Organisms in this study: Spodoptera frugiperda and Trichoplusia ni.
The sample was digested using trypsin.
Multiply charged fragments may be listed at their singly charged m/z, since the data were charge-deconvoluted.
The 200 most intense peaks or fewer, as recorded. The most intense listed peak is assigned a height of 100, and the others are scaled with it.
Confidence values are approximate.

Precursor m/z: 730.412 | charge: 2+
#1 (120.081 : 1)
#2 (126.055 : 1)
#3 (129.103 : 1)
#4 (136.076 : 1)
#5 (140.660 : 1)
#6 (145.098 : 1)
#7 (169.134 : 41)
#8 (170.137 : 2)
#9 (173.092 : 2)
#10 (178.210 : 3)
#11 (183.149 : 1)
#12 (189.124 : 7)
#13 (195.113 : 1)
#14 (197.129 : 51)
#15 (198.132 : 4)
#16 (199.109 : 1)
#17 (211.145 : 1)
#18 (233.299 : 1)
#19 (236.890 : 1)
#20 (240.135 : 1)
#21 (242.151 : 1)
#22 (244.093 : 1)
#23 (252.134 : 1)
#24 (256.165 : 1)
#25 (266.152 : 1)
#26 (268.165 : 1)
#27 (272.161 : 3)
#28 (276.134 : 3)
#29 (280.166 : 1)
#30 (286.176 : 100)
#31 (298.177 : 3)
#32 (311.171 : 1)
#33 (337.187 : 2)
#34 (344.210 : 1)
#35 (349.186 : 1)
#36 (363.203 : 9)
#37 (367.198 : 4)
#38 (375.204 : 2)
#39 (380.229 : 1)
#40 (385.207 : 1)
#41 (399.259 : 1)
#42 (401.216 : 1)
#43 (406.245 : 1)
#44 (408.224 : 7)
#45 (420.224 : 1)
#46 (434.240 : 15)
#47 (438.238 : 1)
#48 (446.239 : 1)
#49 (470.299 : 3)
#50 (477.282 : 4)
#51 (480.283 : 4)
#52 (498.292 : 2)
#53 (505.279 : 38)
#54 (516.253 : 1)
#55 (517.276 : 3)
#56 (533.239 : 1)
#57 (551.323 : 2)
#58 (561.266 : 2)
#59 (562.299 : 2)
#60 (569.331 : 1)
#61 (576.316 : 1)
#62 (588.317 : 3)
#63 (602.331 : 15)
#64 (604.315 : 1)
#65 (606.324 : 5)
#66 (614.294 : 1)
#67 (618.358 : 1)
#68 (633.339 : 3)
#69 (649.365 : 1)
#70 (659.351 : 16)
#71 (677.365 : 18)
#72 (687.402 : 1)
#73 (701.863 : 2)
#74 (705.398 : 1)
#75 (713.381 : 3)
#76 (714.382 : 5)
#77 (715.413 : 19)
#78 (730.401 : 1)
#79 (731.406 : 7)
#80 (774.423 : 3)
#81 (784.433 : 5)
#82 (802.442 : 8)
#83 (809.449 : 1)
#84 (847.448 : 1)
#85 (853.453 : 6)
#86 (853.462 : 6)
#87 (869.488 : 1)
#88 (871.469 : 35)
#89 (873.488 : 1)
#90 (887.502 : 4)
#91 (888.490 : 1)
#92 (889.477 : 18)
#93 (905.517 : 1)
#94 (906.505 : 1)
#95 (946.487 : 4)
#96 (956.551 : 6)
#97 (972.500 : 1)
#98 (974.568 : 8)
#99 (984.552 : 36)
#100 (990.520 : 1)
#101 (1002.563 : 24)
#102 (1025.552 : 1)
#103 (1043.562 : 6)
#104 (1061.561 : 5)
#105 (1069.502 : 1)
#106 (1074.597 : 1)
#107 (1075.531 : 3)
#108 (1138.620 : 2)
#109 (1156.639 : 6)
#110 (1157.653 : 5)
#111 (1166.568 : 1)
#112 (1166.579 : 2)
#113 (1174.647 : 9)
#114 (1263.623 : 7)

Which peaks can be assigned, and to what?
145.098 a2 | 173.092 b2 | 189.124 y2 | 240.135 int(PAA) | 242.151 a3 | 252.134 b3-H2O | 266.152 int(PPA) | 268.165 y3-H2O | 280.166 int(PIS-H2O) | 286.176 y3 | 298.177 int(PIS) | 311.171 int(PAAA) | 337.187 int(PPAA) | 349.186 b4-H2O | 363.203 int(PPPA) | 367.198 b4 | 385.207 int(PISS) | 399.259 y4 | 408.224 int(PPAAA) | 434.240 int(PPPAA) | 446.239 b5-H2O | 498.292 int(PISSI) | 505.279 int(PPPAAA) | 517.276 b6-H2O | 588.317 b7-H2O | 606.324 b7 | 649.365 a8 | 659.351 b8-H2O | 677.365 b8 | 869.488 b10-H2O | 887.502 b10 | 1043.562 b12-H2O | 1061.561 b12 | 1156.639 b13-H2O | 1174.647 b13

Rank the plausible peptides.
ATPPPAAAPISSIPVA - 99%

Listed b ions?
b2, b4, b7, b8, b10, b12 and b13.

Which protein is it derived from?
Dihydrolipoyllysine-residue succinyltransferase component of 2-oxoglutarate dehydrogenase complex, mitochondrial (LOC113492358, A0A7E5VBH2, Trichoplusia ni), residues 197 to 212.

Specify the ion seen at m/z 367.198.
Assignment for m/z 367.198: b4, i.e. the first 4 residues (ATPP), charge 1+.

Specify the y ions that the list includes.
y2, y3 and y4.